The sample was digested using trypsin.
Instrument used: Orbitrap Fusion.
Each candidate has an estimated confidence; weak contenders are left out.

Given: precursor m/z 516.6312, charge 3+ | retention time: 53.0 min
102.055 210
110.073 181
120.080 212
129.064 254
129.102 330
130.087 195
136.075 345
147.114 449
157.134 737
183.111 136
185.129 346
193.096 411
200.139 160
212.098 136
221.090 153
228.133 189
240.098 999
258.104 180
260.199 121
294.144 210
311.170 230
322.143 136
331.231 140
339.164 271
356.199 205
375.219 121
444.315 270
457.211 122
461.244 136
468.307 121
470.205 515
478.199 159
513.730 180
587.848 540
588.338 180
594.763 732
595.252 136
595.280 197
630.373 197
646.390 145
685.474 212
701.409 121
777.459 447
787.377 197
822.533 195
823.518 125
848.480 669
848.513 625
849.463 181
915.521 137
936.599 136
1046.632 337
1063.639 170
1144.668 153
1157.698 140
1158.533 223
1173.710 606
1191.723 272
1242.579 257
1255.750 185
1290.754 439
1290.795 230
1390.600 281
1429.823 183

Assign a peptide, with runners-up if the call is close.
EQVQQLHQLLALK
Assignment confidence: confident, 99%
Runners-up: none

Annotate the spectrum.
102.055 a1, 110.073 imm. H, 129.102 y1-H2O, 130.087 y1-NH3, 147.114 y1, 240.098 b2-H2O, 258.104 b2, 260.199 y2, 331.231 y3, 339.164 b3-H2O, 444.315 y4, 468.307 y8²⁺, 587.848 y10-NH3²⁺, 595.280 b5-H2O, 685.474 y6, 701.409 b12²⁺, 822.533 y7, 1046.632 y9-NH3, 1191.723 y10, 1290.795 y11

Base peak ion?
m/z 240.098 is assigned as b2-H2O, that is, the first 2 residues (EQ), charge 1+ after loss of water.

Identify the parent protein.
Leucine-rich repeat and coiled-coil domain-containing protein 1 (LRRCC1, H2QWD0, Pan troglodytes), residues 572 to 584; number of other genes with the same peptide: 1.